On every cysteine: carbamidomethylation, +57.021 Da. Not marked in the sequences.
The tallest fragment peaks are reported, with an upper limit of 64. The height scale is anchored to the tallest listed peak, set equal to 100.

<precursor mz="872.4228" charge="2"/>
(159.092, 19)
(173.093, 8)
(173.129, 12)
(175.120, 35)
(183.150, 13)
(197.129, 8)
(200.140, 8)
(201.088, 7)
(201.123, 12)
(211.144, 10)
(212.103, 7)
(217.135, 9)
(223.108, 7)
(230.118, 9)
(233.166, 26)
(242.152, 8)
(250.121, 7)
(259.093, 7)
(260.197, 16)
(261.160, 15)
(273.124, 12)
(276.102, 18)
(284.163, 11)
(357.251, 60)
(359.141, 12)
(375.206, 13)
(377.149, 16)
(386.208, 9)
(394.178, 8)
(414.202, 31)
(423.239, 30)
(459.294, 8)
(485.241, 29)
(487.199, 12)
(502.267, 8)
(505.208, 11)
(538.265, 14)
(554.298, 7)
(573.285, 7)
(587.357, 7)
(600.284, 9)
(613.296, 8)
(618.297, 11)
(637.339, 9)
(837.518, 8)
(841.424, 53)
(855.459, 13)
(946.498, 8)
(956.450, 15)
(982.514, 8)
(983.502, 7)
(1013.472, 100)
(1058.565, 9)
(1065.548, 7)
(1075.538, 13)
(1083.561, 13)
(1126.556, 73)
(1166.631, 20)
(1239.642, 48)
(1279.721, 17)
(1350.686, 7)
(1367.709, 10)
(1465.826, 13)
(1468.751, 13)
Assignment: AGM(+15.99)TQLLGDGFVDTFR
Est. probability: 0.99
Modifications: oxidation on M3
Chemical formula: C76H118N20O25S
Calculated monoisotopic mass: 1742.8298 Da
Mass error: +0.7 ppm
Species: Bombyx mori
Matched peaks: 175.120 y1 +R | 423.239 y3 +TF | 538.265 y4 +D | 637.339 y5 +V | 841.424 y7 +GF | 956.450 y8 +D | 1013.472 y9 +G | 1126.556 y10 +L | 1239.642 y11 +L | 1367.709 y12 +Q | 1468.751 y13 +T | 276.102 b3 +AGM(+15.99) | 377.149 b4 +T | 505.208 b5 +Q | 618.297 b6 +L | 1350.686 y12-NH3 | 212.103 b3-CH4SO | 359.141 b4-H2O | 487.199 b5-H2O | 554.298 b6-CH4SO | 600.284 b6-H2O | 242.152 int(QL)

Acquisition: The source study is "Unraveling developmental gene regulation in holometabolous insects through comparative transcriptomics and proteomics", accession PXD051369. The specimen is from Bombyx mori. Conditions of this sample: material: whole animal; time: pupa, day 3 post-pupation; stage: pupa. The protease used was trypsin. Recorded with HCD fragmentation (instrument: Orbitrap Exploris 480).